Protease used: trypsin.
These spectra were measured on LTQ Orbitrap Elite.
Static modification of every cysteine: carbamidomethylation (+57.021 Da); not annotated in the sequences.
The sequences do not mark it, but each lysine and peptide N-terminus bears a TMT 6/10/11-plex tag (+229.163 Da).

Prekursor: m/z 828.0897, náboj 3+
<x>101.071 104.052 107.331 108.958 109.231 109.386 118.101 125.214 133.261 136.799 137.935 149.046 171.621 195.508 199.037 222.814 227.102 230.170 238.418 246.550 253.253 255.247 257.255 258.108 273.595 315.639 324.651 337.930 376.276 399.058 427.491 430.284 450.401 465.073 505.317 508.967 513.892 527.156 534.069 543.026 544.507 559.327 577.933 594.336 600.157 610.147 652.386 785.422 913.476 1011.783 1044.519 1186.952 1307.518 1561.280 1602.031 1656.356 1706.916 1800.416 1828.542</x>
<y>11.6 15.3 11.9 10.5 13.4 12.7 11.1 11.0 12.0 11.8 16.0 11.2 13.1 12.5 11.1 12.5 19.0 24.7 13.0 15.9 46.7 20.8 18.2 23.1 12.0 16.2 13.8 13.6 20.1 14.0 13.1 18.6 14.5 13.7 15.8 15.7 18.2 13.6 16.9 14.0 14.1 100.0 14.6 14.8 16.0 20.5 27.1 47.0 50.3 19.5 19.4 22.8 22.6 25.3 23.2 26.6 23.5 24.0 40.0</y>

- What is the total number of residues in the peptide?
  Residue count: 17.

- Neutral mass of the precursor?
  Applying (m/z − 1.00728) × 3 yields 2481.247 Da.

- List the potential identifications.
  * SLEPEQMQEVLDAMFEK | near certain

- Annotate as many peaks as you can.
  m/z 101.07: Q immonium
m/z 104.05: M immonium
m/z 230.17: tag ion
m/z 376.28: y1
m/z 430.28: b2
m/z 505.32: y2
m/z 559.33: b3
m/z 652.39: y3
m/z 785.42: b5
m/z 913.48: b6
m/z 1044.52: b7

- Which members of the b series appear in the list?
  b2, b3, b5, b6 and b7.